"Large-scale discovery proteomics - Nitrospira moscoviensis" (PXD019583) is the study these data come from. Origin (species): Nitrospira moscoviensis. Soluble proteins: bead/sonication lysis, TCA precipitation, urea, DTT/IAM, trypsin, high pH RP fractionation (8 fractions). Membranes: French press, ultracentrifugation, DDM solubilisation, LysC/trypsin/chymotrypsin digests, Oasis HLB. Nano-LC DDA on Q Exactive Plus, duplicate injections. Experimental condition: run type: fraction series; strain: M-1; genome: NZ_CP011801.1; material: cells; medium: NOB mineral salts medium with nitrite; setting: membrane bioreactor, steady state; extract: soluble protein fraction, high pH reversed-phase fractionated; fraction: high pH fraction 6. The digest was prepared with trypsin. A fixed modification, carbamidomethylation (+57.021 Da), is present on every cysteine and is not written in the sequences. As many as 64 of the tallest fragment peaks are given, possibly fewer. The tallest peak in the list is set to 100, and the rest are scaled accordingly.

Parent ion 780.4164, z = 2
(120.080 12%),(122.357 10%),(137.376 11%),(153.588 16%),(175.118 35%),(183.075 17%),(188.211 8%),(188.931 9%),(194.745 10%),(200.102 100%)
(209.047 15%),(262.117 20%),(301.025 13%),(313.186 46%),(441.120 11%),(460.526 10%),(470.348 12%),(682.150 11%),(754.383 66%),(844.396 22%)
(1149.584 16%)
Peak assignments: 754.383 y6; 200.102 b2; 313.186 b3; 183.075 b2-NH3; 120.080 immonium F
Sequence: AQLVGLSHPPHFEK [0.60]
Neutral mass: 1558.818 Da